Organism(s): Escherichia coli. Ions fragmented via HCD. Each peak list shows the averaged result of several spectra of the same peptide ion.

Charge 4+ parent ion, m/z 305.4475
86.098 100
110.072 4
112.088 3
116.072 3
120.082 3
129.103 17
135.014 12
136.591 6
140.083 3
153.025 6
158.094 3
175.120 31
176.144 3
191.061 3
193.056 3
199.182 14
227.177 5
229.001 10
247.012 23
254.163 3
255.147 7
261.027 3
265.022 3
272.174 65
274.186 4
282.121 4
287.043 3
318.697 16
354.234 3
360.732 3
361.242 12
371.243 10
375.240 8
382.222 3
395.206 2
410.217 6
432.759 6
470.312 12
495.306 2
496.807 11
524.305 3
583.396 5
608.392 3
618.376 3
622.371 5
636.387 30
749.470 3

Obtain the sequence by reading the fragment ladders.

Given a precursor m/z of 305.4475 and a charge of 4+, the neutral mass equals 1217.761 Da.

From the C-terminus, the y series, with water plus one proton (19.018) as its origin:
y1 175.120: +156.102 = R
y2 272.174: +97.054 = P
y3 371.243: +99.069 = V
y4 470.312: +99.069 = V
y5 583.396: +113.084 = L/I
Step from the last y ion to MH+: 635.37 = a gap (residues unknown)

b series, read from the N-terminus, beginning at a proton (1.007):
b2 227.177: +226.170 = a gap consistent with L/I + L/I
b 636.387: +409.210 = a gap (residues unknown)
b 749.470: +113.083 = L/I

Result: (226.170 Da)(409.210 Da)LVVPR, incomplete where a mass is shown. I and L are not distinguished.

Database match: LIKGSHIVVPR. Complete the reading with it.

226.170 Da is LI, whose residues add up to 226.168.
409.210 Da is KGSH, whose residues add up to 409.207.
The peptide's calculated mass is 1217.761 Da.

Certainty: 99%
Peak assignments:
  86.098 L/I immonium
  110.072 H immonium
  112.088 R-NH3 immonium
  136.591 y2^2
  158.094 y1-NH3
  175.120 y1
  199.182 a2
  227.177 b2
  254.163 y2-H2O
  255.147 y2-NH3
  272.174 y2
  282.121 int GSH
  318.697 b6^2
  360.732 y6^2
  371.243 y3
  375.240 b7^2
  395.206 int GSHI
  410.217 int KGSH
  432.759 y8^2
  470.312 y4
  496.807 y9^2
  583.396 y5
  608.392 a6
  618.376 b6-H2O
  636.387 b6
  749.470 b7